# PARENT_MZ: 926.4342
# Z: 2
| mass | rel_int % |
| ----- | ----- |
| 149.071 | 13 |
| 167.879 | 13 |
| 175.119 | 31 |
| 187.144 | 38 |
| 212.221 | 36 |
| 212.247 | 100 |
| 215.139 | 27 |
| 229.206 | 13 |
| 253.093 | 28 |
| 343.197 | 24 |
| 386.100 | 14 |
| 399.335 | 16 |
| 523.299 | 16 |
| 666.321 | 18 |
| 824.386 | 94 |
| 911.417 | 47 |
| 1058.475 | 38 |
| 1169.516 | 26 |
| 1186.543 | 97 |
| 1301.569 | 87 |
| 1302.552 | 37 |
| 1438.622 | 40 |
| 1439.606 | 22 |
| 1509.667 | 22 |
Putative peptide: TLQAHDQFSPFSSSSGR
Chance of being right: 99%
Close rivals: n/a
PTMs: none | Formula: C79H118N24O28 | From protein: Methylcrotonoyl-CoA carboxylase subunit alpha, mitochondrial (MCCC1, Q96RQ3) | Position in protein: 527-543 | Taxon: Homo sapiens | Cleavage: one end was not made by the enzyme
Assigned peaks: {"175.12": "y1", "824.39": "y8", "911.42": "y9", "1058.48": "y10", "1186.54": "y11", "1301.57": "y12", "1438.62": "y13", "1509.67": "y14", "215.14": "b2", "343.20": "b3", "666.32": "b6", "1169.52": "y11-NH3", "187.14": "a2", "253.09": "HD internal"}

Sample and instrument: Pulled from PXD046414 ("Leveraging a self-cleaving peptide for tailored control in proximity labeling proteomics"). This one is from Homo sapiens. Recorded for this sample: material: cells; extract: streptavidin pull-down of biotinylated proteins. Protease for the digest: trypsin. Spectra from Q Exactive HF. Processing: isotope clusters collapsed and converted to charge 1; other peaks left as measured.